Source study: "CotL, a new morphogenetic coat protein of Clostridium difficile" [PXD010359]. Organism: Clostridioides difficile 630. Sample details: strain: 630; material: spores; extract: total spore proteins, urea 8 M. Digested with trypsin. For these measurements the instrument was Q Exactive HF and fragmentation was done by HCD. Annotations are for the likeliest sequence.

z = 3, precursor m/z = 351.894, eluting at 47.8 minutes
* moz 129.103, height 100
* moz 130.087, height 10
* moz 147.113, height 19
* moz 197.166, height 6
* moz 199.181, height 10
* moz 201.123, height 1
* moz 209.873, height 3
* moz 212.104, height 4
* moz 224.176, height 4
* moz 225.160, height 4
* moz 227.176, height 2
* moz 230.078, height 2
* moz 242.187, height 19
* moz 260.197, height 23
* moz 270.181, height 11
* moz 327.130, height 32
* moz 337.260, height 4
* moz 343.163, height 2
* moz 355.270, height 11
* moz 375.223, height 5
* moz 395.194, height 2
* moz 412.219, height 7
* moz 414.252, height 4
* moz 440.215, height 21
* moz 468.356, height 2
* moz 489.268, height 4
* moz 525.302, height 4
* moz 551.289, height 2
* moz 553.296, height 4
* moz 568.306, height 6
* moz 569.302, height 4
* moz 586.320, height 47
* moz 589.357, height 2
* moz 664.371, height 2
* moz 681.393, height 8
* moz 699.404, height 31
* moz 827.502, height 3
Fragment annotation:
  147.113 y1
  260.197 y2
  375.223 y3
  489.268 y4
  586.320 y5
  699.404 y6
  827.502 y7
  414.252 y7^2+
  227.176 b2
  355.270 b3
  468.356 b4
  129.103 y1-H2O
  130.087 y1-NH3
  242.187 y2-H2O
  568.306 y5-H2O
  681.393 y6-H2O
  337.260 b3-H2O
  199.181 a2
  212.104 int(PN)
  230.078 int(ND)
  327.130 int(PND)
  343.163 int(NDI)
  440.215 int(LPND)
First choice: ILKLPNDIK (firm)
Mods: none
Calculated mass: 1052.6594 Da
Bond coverage: 7 of 8
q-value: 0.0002
Protein match: Stage 0 sporulation protein,DNA-binding protein Spo0J-like (CD630_36730, Q181S5)
Residues the ladder does not order: none